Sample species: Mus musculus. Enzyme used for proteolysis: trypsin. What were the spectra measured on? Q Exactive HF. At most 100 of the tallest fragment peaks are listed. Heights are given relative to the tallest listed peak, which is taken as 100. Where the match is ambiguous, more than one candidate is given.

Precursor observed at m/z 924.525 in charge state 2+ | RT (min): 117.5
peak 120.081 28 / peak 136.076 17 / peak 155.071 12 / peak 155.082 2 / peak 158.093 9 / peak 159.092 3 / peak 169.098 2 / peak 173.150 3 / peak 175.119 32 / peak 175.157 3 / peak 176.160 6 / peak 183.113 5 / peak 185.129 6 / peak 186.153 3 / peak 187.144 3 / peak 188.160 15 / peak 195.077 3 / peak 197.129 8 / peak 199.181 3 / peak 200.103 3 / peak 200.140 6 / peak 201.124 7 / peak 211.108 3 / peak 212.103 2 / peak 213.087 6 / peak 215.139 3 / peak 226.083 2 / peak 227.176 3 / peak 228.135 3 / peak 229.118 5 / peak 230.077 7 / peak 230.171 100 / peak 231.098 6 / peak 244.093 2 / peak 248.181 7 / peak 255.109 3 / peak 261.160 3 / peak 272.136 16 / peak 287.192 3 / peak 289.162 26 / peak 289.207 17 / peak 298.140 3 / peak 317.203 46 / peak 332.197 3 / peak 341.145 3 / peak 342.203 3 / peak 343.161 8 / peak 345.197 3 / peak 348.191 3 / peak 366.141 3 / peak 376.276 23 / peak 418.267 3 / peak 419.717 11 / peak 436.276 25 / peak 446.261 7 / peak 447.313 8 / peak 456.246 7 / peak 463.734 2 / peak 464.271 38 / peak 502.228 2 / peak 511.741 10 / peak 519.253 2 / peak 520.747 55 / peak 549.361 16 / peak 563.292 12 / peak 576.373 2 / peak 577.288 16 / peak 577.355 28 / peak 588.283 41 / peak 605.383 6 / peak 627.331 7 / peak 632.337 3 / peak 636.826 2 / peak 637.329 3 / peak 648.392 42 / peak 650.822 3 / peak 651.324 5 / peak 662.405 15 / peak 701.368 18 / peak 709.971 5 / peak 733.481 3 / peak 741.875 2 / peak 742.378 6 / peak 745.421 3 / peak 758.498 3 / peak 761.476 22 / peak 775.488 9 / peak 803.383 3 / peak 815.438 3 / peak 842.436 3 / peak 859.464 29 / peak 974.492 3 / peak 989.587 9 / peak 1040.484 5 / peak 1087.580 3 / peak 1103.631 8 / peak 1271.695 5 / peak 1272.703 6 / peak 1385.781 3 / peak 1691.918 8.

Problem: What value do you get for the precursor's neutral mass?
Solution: 1847.035 Da, calculated as (m/z − 1.00728) × 2.

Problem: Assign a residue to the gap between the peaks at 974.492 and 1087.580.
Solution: The distance between the peaks is 113.088, which fits the residue mass of leucine or isoleucine (L/I), 113.084.

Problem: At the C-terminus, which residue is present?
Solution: Arginine, written R.

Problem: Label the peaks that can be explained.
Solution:
  120.081 immonium F
  158.093 y1-17
  175.119 y1
  185.129 IA internal
  187.144 LT-28 internal
  197.129 LT-18 internal
  199.181 IL-28 internal
  200.140 NL-28 internal
  201.124 LD-28 internal
  213.087 TE-18 internal
  215.139 LT internal
  226.083 EN-18 internal
  227.176 IL internal
  228.135 NL internal
  229.118 LD internal
  230.077 DN internal
  230.171 cleaved tag
  231.098 TE internal
  244.093 EN internal
  261.160 FI internal
  272.136 y2-17
  289.162 y2
  289.207 a1
  317.203 b1
  332.197 FIA internal
  342.203 ILD internal
  343.161 LDN internal
  436.276 a2
  446.261 b2-18
  456.246 ILDN internal
  464.271 b2
  502.228 y4-17
  519.253 y4
  549.361 a3
  577.355 b3
  632.337 y5
  648.392 b4
  733.481 a5
  745.421 y6
  761.476 b5
  842.436 y7-17
  859.464 y7
  974.492 y8
  989.587 b7
  1087.580 y9
  1103.631 b8
  1271.695 y11
  1272.703 y11 isotope

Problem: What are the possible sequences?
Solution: (tmt)-SFIAILDNLLTENR (0.99)

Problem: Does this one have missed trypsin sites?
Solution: No missed sites.

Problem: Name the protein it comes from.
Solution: Cytochrome P450 2D9 (Cyp2d9, P11714), residues 249 to 262.